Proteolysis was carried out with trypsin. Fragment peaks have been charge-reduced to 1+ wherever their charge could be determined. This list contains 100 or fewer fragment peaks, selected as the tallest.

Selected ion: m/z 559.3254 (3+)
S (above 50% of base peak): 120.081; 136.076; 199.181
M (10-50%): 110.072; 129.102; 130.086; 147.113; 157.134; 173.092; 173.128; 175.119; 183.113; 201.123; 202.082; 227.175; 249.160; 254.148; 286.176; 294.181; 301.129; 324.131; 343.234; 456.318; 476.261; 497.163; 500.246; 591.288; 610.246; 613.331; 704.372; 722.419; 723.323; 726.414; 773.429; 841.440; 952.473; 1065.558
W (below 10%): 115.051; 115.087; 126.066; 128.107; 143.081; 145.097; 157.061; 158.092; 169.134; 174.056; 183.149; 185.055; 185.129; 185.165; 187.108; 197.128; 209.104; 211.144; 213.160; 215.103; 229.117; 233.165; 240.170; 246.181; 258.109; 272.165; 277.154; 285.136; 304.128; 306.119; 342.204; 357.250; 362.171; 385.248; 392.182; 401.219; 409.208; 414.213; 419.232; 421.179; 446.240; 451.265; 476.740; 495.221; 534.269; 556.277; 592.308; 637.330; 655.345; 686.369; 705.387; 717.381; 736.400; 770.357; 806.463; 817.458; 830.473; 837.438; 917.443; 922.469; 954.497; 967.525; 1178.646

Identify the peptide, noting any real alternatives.
LIVTALLN[+0.9840]DHELPVK (prob. 99%)

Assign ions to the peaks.
| m/z | ion |
|---|---|
| 199.18 | a2 |
| 110.07 | imm(H) |
| 227.18 | b2 |
| 1065.56 | y9 |
| 952.47 | y8 |
| 147.11 | y1 |
| 129.10 | y1-H2O |
| 343.23 | y3 |
| 286.18 | int. TAL |
| 130.09 | y1-NH3 |
| 497.16 | int. N[+0.9840]DHE |
| 722.42 | y6 |
| 773.43 | y14-NH3^2 |
| 456.32 | y4 |
| 1178.65 | y10 |
| 476.74 | y8^2 |
| 385.25 | int. IVTA |
| 705.39 | y6-NH3 |
| 495.22 | int. DHEL |
| 342.20 | int. LLN[+0.9840] |
| 246.18 | y2 |

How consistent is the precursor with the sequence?
The theoretical value, m/z 559.3258, yields a relative error of -0.7 ppm.

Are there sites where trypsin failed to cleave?
No site was missed.

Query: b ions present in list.
b2.

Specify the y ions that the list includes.
y1, y2, y3, y4, y6, y8, y9 and y10.